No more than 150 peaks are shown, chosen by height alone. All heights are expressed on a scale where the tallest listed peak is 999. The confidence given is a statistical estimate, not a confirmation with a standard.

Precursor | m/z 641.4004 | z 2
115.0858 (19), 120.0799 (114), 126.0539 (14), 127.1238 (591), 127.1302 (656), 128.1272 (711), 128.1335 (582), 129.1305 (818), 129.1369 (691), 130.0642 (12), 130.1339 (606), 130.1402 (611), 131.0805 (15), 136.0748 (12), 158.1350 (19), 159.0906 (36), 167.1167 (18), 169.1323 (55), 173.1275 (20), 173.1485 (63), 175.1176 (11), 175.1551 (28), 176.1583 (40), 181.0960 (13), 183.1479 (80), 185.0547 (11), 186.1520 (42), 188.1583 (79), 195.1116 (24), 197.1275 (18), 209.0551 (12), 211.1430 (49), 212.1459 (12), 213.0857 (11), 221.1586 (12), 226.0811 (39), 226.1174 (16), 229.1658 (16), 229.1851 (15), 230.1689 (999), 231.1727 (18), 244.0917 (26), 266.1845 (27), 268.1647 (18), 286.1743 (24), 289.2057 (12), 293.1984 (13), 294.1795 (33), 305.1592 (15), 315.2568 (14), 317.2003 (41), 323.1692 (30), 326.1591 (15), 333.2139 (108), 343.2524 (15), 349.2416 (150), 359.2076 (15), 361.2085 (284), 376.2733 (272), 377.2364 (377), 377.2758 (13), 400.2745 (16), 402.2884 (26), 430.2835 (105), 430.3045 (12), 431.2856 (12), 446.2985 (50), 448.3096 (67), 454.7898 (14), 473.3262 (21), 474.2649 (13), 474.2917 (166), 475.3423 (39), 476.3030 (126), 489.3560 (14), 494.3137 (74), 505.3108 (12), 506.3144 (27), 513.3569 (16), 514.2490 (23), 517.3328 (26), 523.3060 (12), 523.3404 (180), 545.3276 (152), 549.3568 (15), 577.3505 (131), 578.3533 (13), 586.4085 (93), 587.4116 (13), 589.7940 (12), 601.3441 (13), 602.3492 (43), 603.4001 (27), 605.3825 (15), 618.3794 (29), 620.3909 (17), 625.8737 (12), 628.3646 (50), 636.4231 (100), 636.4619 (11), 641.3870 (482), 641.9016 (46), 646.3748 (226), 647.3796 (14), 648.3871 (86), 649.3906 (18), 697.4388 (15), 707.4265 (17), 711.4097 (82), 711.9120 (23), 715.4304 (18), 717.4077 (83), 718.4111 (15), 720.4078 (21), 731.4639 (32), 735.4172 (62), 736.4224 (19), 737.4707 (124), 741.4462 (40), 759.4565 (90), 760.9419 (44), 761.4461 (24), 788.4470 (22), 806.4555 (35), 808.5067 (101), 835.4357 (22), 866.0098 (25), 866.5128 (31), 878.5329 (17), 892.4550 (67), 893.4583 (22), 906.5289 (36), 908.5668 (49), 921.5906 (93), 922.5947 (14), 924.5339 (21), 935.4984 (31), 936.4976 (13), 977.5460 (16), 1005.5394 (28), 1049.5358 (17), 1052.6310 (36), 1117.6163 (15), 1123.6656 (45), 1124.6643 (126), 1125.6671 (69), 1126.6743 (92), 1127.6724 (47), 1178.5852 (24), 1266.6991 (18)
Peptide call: (tmt)-MLATLFK(tmt) [99%]
Chemical formula: C55[13C]8H106N10[15N]2O13S | Monoisotopic mass: 1280.7932 Da | Precursor mass error: -5.4 ppm | Explained intensity: 66% | Neutral mass: 1280.786 Da | Residues whose order the peaks leave open: none
What each peak is: imm F at 120.0799, tag reporter at 127.1238, tag reporter at 127.1302, tag reporter at 128.1272, tag reporter at 128.1335, tag reporter at 129.1305, tag reporter at 129.1369, tag reporter at 130.1339, tag reporter at 130.1402, tag ion at 230.1689, tag ion isotope at 231.1727, int LAT-H2O at 268.1647, int LAT at 286.1743, a1 at 333.2139, b1 at 361.2085, y1 at 376.2733, y1 isotope at 377.2758, a2 at 446.2985, b2 at 474.2917, y2-NH3 at 506.3144, a3 at 517.3328, y2 at 523.3404, b3 at 545.3276, a4 at 618.3794, b4-H2O at 628.3646, y3 at 636.4231, b4 at 646.3748, b4 isotope at 647.3796, a5 at 731.4639, y4 at 737.4707, b5-H2O at 741.4462, b5 at 759.4565, y5 at 808.5067, a6 at 878.5329, b6 at 906.5289, y6 at 921.5906, y6 isotope at 922.5947

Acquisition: They suggest casein labelled with tandem mass tags (TMT) and measured in four runs, possibly as a method or standard test. Proteins were digested with trypsin. For these spectra the fragmentation method was HCD.